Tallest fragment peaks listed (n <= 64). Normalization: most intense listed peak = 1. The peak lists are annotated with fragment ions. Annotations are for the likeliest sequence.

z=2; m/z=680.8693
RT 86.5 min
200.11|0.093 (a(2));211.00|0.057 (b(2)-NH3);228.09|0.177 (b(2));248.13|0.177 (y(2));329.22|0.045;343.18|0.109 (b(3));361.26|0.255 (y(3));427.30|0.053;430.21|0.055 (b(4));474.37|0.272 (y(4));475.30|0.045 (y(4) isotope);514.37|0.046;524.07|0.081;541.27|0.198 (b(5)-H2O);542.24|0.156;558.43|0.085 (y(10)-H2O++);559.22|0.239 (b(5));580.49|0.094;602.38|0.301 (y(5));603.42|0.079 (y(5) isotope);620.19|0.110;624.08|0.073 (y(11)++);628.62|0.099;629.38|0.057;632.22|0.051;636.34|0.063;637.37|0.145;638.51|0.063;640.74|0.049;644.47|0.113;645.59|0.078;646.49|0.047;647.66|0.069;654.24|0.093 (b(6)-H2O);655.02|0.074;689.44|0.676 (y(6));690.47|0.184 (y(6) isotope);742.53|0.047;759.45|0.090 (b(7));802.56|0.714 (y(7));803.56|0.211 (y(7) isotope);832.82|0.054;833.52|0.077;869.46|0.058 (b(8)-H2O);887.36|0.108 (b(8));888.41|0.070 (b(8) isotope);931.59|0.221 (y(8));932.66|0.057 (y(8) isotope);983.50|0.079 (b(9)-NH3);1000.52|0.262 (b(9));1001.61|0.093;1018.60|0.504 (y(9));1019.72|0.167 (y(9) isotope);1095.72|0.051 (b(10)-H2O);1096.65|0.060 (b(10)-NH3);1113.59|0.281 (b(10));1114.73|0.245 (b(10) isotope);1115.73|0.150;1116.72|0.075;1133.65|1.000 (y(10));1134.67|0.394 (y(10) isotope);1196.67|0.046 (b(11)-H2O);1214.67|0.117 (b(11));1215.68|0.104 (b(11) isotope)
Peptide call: NLDSEISQIITK
Confidence in the match: near certain
Alternative assignments: none in contention
Elemental formula: C58H101N15O22; Monoisotopic mass: 1359.7246 Da; Mass error: -0.4 ppm; Intensity explained: 80%; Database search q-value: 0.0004; From protein: Dihydrolipoyl dehydrogenase (pdhD, Q600F1); Location: 367-378; Protein's organism: Mesomycoplasma hyopneumoniae; Specificity: one end was not made by the enzyme; Order not shown by the fragments: none

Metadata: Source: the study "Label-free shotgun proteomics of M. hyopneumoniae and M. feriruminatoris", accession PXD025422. The study's record names Mesomycoplasma hyopneumoniae 232 and Mycoplasma feriruminatoris. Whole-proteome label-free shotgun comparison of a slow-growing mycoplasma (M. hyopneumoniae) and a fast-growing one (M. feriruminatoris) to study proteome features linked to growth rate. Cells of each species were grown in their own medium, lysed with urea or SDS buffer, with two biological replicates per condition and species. Experimental condition: strain: 232; material: cells; medium: Hayflick medium without glucose with 0.5% sodium pyruvate; time: 48 h growth. The protease here was trypsin. The fragmentation method was CID, and the measurements were made on LTQ Orbitrap Velos. Fragment m/z values are accurate only to about 0.5.